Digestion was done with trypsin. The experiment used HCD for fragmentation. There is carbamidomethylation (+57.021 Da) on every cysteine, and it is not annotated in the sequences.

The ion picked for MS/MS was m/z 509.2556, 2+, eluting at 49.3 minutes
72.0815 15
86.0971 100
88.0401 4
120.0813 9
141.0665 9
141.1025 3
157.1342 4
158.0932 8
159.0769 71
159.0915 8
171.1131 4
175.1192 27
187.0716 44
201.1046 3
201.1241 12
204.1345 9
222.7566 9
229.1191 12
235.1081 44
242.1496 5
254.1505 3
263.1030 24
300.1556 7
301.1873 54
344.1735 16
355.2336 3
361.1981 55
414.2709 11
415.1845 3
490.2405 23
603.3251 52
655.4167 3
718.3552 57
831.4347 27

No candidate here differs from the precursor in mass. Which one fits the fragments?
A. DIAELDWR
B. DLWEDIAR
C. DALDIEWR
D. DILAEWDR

Result: C, DALDIEWR.

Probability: 99%
Marked peaks:
ion	m/z
immonium L/I	86.0971
a1	88.0401
y1-17	158.0932
a2	159.0769
immonium W	159.0915
y1	175.1192
b2	187.0716
internal LD-28	201.1241
internal LD	229.1191
b3	300.1556
y2-17	344.1735
y2	361.1981
b4	415.1845
y3	490.2405
y4	603.3251
y5	718.3552
y6	831.4347